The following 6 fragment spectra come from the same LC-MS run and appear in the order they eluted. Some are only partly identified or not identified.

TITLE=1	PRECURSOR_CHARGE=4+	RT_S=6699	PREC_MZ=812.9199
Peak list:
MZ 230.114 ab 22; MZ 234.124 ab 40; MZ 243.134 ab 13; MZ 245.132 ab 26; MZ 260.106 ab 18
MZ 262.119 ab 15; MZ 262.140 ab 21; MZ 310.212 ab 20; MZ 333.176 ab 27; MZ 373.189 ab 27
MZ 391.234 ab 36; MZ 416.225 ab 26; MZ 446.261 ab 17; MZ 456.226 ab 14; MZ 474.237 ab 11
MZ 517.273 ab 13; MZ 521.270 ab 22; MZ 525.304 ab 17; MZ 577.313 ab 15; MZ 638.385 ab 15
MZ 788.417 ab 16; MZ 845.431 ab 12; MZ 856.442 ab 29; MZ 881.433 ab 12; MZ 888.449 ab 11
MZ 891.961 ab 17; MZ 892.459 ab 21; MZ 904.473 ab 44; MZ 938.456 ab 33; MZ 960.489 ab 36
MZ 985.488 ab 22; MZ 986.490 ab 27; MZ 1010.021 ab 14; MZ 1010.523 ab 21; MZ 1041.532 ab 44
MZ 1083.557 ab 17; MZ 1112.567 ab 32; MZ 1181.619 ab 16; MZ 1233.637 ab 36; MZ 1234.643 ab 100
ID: LMQTLEGNPVFVHAGPFANIAHGNSSILADK - 99%
Modified residues: none
Precursor neutral mass: 3247.650 Da
Cleavage: one end was not made by the enzyme
Order not fixed by the main ion series: L1-M2, L5-N8, P9-V10, G15-I20, G23-I27, D30-K31
Peaks accounted for:
262.14: y2
333.18: y3
446.26: y4
904.47: y9
1041.53: y10
521.27: y10(2+)
1112.57: y11
856.44: y17(2+)
891.96: y18(2+)
960.49: y19(2+)
1010.02: y20(2+)
1181.62: y23(2+)
245.13: b2
373.19: b3
474.24: b4
1083.56: b10
456.23: b4-H2O
230.11: internal QT
243.13: internal LE
260.11: internal MQ
892.46: y18(2+) M+1
1010.52: y20(2+) M+1

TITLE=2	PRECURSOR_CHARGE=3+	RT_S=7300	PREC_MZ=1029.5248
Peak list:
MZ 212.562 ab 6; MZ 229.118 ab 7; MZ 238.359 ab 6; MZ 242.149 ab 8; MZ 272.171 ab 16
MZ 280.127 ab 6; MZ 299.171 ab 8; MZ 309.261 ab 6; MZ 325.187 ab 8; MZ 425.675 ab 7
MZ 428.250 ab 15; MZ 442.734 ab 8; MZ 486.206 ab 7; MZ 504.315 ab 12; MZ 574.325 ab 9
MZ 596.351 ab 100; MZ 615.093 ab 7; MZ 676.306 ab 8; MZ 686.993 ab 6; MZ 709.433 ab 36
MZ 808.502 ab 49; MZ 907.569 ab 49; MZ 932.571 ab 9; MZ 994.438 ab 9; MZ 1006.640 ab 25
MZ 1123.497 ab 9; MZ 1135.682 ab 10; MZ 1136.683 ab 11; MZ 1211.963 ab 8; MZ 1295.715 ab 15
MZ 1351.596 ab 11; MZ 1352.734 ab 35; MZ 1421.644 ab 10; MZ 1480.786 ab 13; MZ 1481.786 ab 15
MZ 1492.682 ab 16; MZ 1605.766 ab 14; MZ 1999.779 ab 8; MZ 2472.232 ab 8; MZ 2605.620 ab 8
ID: AQVTGHMGPDQLDAALQGC[Carbamidomethyl]EVVVIPAGVPR with an M+1 precursor - 90%
Modified residues: carbamidomethylation on C19
Precursor neutral mass: 3085.553 Da (M+1 peak)
Order not fixed by the main ion series: A1-V3, T4-D10, Q11-A14, P25-V28, P29-R30
Peaks accounted for:
272.17: y2
596.35: y6
709.43: y7
808.50: y8
907.57: y9
1006.64: y10
1135.68: y11
1295.72: y12
1352.73: y13
1480.79: y14
299.17: b3
994.44: b10
1421.64: b14
1492.68: b15
1605.77: b16
229.12: internal LD
242.15: internal QL
325.19: internal PAGV
1136.68: y11 M+1
1481.79: y14 M+1

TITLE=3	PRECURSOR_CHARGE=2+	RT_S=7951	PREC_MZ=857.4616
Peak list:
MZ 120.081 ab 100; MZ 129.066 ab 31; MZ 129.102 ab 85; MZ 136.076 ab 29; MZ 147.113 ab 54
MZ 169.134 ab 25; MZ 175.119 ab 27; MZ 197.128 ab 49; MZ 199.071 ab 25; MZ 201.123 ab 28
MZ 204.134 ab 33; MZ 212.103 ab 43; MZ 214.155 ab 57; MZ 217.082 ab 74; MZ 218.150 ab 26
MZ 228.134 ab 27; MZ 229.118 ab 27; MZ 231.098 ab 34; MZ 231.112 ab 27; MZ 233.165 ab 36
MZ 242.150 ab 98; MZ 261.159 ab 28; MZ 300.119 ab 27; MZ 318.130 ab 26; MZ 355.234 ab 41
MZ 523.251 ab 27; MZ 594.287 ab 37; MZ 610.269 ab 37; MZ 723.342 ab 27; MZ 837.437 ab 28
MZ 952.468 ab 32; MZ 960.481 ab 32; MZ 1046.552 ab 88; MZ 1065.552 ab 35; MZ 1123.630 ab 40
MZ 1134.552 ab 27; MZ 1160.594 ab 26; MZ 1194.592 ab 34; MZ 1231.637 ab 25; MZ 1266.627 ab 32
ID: QLLQANPILEAFGN[Deamidated]GK - 95%
Modified residues: deamidation on N14
Precursor neutral mass: 1712.909 Da
Order not fixed by the main ion series: Q1-L2, P7-E10, F12-N14
Peaks accounted for:
147.11: y1
204.13: y2
523.25: y5
594.29: y6
1046.55: y10
1160.59: y11
1231.64: y12
242.15: b2
355.23: b3
129.10: y1-H2O
214.16: a2
120.08: immonium F

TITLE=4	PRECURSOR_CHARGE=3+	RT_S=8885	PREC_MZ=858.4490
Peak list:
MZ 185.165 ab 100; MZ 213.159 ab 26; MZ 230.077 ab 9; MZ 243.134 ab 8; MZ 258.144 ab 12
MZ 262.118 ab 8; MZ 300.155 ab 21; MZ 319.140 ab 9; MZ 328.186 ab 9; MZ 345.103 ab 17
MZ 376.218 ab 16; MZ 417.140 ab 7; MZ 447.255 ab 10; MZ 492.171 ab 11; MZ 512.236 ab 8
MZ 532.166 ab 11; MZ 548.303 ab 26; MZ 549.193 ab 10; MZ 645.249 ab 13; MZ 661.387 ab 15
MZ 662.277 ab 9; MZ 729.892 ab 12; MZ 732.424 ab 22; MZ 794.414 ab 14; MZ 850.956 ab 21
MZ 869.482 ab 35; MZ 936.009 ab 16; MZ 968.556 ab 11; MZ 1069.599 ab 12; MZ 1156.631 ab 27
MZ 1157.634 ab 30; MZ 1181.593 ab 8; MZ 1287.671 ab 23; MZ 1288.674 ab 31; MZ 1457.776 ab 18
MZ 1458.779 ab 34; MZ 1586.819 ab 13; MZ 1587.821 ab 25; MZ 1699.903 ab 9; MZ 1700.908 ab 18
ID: VIN[Deamidated]DNFGIIEGLMSTVHAITATQK - 85%; or VINDN[Deamidated]FGIIEGLMSTVHAITATQK - 5%
Same sequence; the site is what is uncertain.
Modified residues: deamidation on N3
Precursor neutral mass: 2572.325 Da
Order not fixed by the main ion series: V1-I2, D4-I8, G11-L12, T22-K24
Peaks accounted for (first sequence):
376.22: y3
447.26: y4
548.30: y5
661.39: y6
732.42: y7
869.48: y8
968.56: y9
1069.60: y10
1156.63: y11
1287.67: y12
1457.78: y14
1586.82: y15
1699.90: y16
213.16: b2
328.19: b3
258.14: y2-NH3
185.17: a2
230.08: internal DN
243.13: internal IE
262.12: internal NF
300.16: internal IEG
319.14: internal NFG
345.10: internal N[Deamidated]DN
492.17: internal N[Deamidated]DNF
1157.63: y11 M+1
1288.67: y12 M+1
1700.91: y16 M+1

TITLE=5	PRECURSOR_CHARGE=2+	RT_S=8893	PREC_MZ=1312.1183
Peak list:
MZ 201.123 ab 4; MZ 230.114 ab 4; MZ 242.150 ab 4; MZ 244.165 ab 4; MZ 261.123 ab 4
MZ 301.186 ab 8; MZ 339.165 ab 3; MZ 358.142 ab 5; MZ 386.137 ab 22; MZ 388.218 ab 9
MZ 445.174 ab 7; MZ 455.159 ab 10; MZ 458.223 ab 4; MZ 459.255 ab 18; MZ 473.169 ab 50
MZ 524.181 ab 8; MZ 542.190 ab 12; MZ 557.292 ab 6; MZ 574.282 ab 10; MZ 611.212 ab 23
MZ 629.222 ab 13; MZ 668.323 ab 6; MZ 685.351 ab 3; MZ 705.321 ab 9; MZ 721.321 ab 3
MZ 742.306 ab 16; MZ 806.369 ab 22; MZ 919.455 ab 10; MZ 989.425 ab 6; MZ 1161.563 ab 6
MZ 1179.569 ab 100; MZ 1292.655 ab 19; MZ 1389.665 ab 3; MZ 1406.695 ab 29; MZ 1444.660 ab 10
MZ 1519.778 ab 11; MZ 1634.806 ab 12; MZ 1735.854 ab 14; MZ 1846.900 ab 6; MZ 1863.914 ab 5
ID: C[Pyro-carbamidomethyl]ELSSSLQTDINLPYLTMDASGPK - 70%; or something unlisted - 30%
Precursor neutral mass: 2622.222 Da
Peaks accounted for:
244.17: y2
301.19: y3
388.22: y4
459.26: y5
574.28: y6
705.32: y7
806.37: y8
919.46: y9
1179.57: y11
1292.66: y12
1406.70: y13
1519.78: y14
1634.81: y15
1735.85: y16
1863.91: y17
386.14: b3
473.17: b4
989.43: b9
1444.66: b13
1161.56: y11-H2O
1389.67: y13-NH3
1846.90: y17-NH3
455.16: b4-H2O
542.19: b5-H2O
629.22: b6-H2O
742.31: b7-H2O
358.14: a3
445.17: a4
201.12: internal LS
230.11: internal QT
242.15: internal LQ
261.12: internal PY
458.22: internal LQTD
721.32: internal PYLTMD

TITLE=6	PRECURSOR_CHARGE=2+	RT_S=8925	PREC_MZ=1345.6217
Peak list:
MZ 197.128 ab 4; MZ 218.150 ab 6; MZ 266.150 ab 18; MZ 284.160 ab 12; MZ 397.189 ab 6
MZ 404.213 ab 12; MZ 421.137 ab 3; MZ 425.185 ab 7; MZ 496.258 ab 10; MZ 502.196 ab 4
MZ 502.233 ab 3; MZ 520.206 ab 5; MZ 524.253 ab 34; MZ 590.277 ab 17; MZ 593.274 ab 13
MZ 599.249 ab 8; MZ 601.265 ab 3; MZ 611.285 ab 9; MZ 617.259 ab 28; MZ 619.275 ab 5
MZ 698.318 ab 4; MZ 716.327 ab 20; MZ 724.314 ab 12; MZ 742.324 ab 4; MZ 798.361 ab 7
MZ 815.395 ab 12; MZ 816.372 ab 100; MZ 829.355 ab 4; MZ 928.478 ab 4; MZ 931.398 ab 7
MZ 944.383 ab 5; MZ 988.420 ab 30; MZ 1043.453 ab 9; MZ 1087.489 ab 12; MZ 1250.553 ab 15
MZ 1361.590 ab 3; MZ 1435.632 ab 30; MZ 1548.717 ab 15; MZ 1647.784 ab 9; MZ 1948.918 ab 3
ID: C[Pyro-carbamidomethyl]IAPVSMSDVVLGQYVGDPEGEGEAK - 70%; or something unlisted - 30%
Precursor neutral mass: 2689.229 Da
Peaks accounted for:
218.15: y2
404.21: y4
590.28: y6
816.37: y8
931.40: y9
988.42: y10
1087.49: y11
1250.55: y12
1435.63: y14
1548.72: y15
1647.78: y16
1948.92: y19
425.19: b4
524.25: b5
611.29: b6
742.32: b7
829.36: b8
944.38: b9
1043.45: b10
798.36: y8-H2O
1361.59: y13-NH3
815.40: y16-H2O(2+)
593.27: b6-H2O
724.31: b7-H2O
397.19: a4
496.26: a5
197.13: internal PV
266.15: internal PVS-H2O
284.16: internal PVS
421.14: internal SMSD
502.23: internal PVSMS
617.26: internal PVSMSD

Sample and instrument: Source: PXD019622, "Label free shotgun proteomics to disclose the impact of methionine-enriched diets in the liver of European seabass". The sample originates from Dicentrarchus labrax. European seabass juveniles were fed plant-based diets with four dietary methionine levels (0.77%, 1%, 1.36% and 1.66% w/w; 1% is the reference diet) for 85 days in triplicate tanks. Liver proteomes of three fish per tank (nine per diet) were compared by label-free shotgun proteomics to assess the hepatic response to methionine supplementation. Conditions of this sample: material: liver; time: 85 days of feeding. Protease for the digest: trypsin. The data come from Q Exactive.